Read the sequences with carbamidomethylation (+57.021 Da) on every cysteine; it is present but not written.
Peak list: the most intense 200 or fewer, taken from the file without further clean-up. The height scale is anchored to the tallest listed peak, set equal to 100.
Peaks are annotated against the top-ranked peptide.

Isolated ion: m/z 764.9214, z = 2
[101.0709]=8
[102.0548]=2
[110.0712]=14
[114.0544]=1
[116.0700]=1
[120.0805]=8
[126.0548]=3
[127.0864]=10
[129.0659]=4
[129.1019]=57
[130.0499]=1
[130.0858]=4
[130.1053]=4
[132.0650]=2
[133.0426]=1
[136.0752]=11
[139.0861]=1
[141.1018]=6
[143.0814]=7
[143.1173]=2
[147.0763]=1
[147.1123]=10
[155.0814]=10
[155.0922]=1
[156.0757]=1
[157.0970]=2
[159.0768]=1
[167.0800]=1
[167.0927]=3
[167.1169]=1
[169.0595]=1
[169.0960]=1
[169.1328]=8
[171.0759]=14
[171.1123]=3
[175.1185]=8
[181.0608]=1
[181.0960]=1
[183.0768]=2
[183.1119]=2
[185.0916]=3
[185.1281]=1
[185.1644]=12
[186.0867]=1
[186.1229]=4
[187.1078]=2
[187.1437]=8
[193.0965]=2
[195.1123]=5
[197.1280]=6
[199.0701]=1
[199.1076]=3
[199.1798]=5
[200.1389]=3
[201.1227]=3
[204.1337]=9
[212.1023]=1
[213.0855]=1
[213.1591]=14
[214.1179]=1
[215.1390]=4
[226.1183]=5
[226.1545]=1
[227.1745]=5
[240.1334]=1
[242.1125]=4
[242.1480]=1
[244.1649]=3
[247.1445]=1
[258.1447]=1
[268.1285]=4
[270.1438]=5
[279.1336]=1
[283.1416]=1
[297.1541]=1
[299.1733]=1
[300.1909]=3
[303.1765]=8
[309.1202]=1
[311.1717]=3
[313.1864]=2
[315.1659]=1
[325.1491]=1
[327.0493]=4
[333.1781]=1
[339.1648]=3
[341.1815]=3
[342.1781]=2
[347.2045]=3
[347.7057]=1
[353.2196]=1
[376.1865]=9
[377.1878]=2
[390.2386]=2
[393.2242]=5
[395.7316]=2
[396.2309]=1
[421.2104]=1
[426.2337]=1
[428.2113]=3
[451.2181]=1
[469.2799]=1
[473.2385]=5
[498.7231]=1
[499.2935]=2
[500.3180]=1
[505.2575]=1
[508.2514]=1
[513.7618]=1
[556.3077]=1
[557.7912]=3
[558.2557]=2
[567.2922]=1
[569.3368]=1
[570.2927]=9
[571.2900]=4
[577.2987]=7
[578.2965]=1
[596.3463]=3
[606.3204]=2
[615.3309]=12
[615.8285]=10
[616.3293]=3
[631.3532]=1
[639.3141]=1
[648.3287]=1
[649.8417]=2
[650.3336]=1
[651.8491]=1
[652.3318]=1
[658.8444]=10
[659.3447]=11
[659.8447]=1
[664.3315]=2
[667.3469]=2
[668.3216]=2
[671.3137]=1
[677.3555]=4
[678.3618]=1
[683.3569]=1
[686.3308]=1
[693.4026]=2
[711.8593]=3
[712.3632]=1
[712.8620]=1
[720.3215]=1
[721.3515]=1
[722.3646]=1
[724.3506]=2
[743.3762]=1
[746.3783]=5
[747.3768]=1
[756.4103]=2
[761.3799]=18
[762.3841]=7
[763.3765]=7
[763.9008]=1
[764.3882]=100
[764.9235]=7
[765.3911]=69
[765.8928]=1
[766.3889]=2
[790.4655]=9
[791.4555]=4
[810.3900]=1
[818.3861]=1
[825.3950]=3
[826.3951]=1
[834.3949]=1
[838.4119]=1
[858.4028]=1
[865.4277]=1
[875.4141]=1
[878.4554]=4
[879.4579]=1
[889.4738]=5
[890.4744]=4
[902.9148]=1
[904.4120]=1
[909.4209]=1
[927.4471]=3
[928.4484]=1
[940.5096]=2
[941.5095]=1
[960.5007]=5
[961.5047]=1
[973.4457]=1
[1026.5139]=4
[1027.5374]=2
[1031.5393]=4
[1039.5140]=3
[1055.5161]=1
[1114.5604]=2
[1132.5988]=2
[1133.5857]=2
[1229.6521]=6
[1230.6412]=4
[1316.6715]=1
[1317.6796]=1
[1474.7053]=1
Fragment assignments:
147.1123 y1 +K
204.1337 y2 +G
333.1781 y3 +E
577.2987 y5 +PF
664.3315 y6 +S
761.3799 y7 +P
889.4738 y8 +K
960.5007 y9 +A
1031.5393 y10 +A
1132.5988 y11 +T
1229.6521 y12 +P
615.3309 y12^2
1316.6715 y13 +S
658.8444 y13^2
213.1591 b2 +VL
300.1909 b3 +S
129.1019 y1-H2O
130.0858 y1-NH3
186.1229 y2-H2O
187.1078 y2-NH3
315.1659 y3-H2O
743.3762 y7-H2O
557.7912 y11-H2O^2
606.3204 y12-H2O^2
649.8417 y13-H2O^2
650.3336 y13-NH3^2
683.3569 b14-NH3^2
185.1644 a2
756.4103 prec-NH3^2
764.9235 prec^2
270.1438 internal PTA
313.1864 internal KPS
341.1815 internal PTAA
558.2557 internal PSPFE
102.0548 immonium E
120.0805 immonium F
130.1053 y1-H2O+i
578.2965 y5+i
615.8285 y12^2+i
616.3293 y12^2+2i
659.3447 y13^2+i
659.8447 y13^2+2i
762.3841 y7+i
890.4744 y8+i
961.5047 y9+i
1317.6796 y13+i
Best candidate: VLSPTAAKPSPFEGK
Reliability: 0.99
Modifications: none
Formula: C70H113N17O21
Monoisotopic mass: 1527.8297 Da
Intensity explained: 32%
Bond coverage: 12 of 14
Source protein: Serine/threonine-protein phosphatase 1 regulatory subunit 10 (PPP1R10, Q96QC0)
Residues: 311-325
Taxon: Homo sapiens
Neutral mass: 1527.828 Da

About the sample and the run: Organism(s): Homo sapiens. Experimental condition: run type: fraction series; strain: MHCC97H; material: cells; health: hepatocellular carcinoma; method: Q Exactive, data-dependent LC-MS/MS. The fragments were produced by HCD.